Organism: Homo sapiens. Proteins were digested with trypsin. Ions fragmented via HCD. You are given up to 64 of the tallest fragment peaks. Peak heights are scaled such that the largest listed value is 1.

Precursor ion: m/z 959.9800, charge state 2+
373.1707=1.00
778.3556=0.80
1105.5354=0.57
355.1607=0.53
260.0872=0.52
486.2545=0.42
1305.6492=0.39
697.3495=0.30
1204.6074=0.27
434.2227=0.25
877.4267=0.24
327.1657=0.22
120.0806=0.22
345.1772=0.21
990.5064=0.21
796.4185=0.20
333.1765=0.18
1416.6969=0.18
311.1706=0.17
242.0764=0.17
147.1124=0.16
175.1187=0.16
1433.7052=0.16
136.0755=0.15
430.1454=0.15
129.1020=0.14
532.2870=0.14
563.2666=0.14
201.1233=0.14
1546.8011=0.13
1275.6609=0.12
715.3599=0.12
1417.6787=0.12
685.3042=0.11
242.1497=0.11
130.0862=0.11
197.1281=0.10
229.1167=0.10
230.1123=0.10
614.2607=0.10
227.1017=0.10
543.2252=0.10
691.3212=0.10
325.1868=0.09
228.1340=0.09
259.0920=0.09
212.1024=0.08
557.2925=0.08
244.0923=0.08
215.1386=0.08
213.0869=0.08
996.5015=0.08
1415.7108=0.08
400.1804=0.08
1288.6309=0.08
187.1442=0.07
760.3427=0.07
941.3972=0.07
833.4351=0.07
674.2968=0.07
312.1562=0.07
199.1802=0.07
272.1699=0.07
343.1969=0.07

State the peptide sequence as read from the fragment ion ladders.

The neutral mass calculated from the precursor m/z 959.9800 and charge 2+ is 1917.945 Da.

y series, C-terminal residue first, counted from water plus a proton (19.018):
y1 147.1124: +128.0946 = K
y 333.1765: +186.0641 = a mass that would fit W, or A + D, or E + G
y 434.2227: +101.0462 = T
y 563.2666: +129.0439 = E
y 691.3212: +128.0546 = Q
y 778.3556: +87.0344 = S
y 877.4267: +99.0711 = V
y 990.5064: +113.0797 = L/I
y 1105.5354: +115.0290 = D
y 1204.6074: +99.0720 = V
y 1305.6492: +101.0418 = T
y 1433.7052: +128.0560 = Q
y 1546.8011: +113.0959 = L/I
From the final y ion to the full peptide (MH+): 372.15 = a mass that would fit W + W

Stepping through the b ions from the N-terminus, beginning from a proton (1.007):
b2 260.0872: +259.0799 = a mass that would fit C(+57.02) + V, or M + Q
b3 373.1707: +113.0835 = L/I
b4 486.2545: +113.0838 = L/I
b6 715.3599: +229.1054 = a mass that would fit Q + T

So far the sequence reads [259.0799 Da]LLQTVDLVSQET[186.0641 Da]K, with masses in place of the unread parts. L is written for L/I.

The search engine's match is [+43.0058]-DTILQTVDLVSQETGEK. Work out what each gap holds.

259.0799 Da is [+43.0058]-DT, whose residues add up to 259.080.
186.0641 Da is GE, whose residues add up to 186.064.
Total: 1917.953 Da calculated, 1917.945 Da from the precursor.

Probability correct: 0.99
Ions assigned:
y1-H2O: 129.1020
y1-NH3: 130.0862
y1: 147.1124
int TI-CO: 187.1442
int TI-H2O: 197.1281
int TV: 201.1233
int QT-H2O: 212.1024
int TI: 215.1386
int DL: 229.1167
int QT: 230.1123
b2-H2O: 242.0764
int LQ: 242.1497
b2: 260.0872
int LQT-H2O: 325.1868
y3: 333.1765
int LQT: 343.1969
a3: 345.1772
b3-H2O: 355.1607
b3: 373.1707
y4: 434.2227
b4: 486.2545
y5: 563.2666
y6-NH3: 674.2968
y6: 691.3212
b6-H2O: 697.3495
b6: 715.3599
y7-H2O: 760.3427
y7: 778.3556
b7-H2O: 796.4185
y8: 877.4267
y9: 990.5064
y10: 1105.5354
y11: 1204.6074
y12-NH3: 1288.6309
y12: 1305.6492
y13: 1433.7052
y14: 1546.8011